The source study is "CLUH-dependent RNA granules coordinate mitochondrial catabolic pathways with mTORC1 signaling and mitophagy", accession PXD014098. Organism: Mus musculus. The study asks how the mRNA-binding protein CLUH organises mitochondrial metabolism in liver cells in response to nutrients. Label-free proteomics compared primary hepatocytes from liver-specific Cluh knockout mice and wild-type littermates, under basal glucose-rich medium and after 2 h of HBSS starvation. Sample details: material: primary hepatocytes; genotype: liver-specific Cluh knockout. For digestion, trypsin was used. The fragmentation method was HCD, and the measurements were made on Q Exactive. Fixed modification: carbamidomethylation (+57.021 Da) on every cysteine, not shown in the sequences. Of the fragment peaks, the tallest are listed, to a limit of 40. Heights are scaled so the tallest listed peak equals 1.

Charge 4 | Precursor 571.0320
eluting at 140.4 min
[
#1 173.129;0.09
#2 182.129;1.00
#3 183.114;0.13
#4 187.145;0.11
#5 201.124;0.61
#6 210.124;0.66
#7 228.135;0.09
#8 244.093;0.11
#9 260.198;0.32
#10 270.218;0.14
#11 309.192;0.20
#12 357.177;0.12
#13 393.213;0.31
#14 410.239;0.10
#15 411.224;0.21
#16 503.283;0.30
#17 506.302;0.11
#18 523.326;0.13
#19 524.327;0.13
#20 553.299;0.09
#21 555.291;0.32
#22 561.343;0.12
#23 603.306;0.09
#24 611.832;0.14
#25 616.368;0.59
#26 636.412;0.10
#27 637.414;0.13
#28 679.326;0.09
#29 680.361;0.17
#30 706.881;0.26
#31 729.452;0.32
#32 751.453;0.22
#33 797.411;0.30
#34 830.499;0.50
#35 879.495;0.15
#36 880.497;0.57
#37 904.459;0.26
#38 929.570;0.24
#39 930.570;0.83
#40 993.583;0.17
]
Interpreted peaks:
a2	201.124
y10^2	555.291
y16^3	603.306
y11^2	611.832
y12^2	680.361
y14^2	797.411
y16^2	904.459
First choice: DLNMDVSFHLPSRSSATTFR (confidence 90%)
Formula: C98H153N29O32S; Precursor error: +1.4 ppm; Share of listed intensity explained: 18%; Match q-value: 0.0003; Species: Mus musculus; Measured neutral mass: 2280.099 Da